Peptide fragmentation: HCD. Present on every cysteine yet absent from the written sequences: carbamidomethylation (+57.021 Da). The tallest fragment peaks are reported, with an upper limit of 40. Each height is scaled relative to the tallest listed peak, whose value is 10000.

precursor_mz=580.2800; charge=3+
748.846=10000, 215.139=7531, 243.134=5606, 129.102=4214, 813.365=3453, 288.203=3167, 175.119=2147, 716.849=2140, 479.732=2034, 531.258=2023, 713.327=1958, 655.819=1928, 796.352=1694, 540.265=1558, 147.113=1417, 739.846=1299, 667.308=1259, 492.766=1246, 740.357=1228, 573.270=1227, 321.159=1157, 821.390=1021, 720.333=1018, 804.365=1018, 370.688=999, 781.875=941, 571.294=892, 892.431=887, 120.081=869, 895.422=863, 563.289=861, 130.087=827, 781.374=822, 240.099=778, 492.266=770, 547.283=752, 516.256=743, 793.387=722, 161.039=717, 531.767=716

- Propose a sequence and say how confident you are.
  LEADGTEKVEGSM(ox)TQK
Est. probability: 0.99

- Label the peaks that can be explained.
  m/z 129.102: y1-H2O
m/z 130.087: y1-NH3
m/z 147.113: y1
m/z 215.139: a2
m/z 243.134: b2
m/z 655.819: y12^2+
m/z 667.308: y6
m/z 713.327: y13^2+
m/z 716.849: y14-CH4SO^2+
m/z 739.846: y14-H2O^2+
m/z 748.846: y14^2+
m/z 781.374: y15-CH4SO^2+
m/z 781.875: y15-CH4SO^2+ isotope
m/z 796.352: y7
m/z 804.365: y15-H2O^2+
m/z 813.365: y15^2+
m/z 895.422: y8

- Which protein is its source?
  Exocyst complex component 2 (EXOC2, Q96KP1), residues 226 to 241.

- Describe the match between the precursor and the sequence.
  Theoretical m/z = 580.2770, thus error = +5.2 ppm.